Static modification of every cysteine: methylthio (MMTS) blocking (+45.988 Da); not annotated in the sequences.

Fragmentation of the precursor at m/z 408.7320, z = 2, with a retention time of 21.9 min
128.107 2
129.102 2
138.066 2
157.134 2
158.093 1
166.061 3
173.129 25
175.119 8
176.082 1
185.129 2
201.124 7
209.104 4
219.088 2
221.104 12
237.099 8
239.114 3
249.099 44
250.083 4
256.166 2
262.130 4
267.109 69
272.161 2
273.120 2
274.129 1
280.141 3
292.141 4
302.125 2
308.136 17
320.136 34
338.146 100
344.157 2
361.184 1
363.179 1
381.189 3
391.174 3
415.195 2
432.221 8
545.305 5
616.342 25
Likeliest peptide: TVAIAADR, 0.99
Modifications: none | Precursor error: -0.8 ppm | Matched intensity: 21% | Observed mass: 815.449 Da | Residues the ladder does not order: T1-V2, A6-D7
Peak assignments:
* 158.093 = y1-NH3
* 173.129 = a2
* 175.119 = y1
* 201.124 = b2
* 256.166 = internal AIA
* 272.161 = b3
* 273.120 = y2-NH3
* 344.157 = y3-NH3
* 361.184 = y3
* 415.195 = y4-NH3
* 432.221 = y4
* 545.305 = y5
* 616.342 = y6

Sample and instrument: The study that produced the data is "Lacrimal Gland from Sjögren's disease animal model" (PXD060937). Species: Mus musculus. Experimental condition: material: lacrimal gland; strain: BALB/c; health: healthy control; time: 38 weeks of age; extract: urea lysate, S-Trap tryptic digest. Cleaved with trypsin. Acquisition details: instrument Orbitrap Fusion ETD, fragmentation HCD.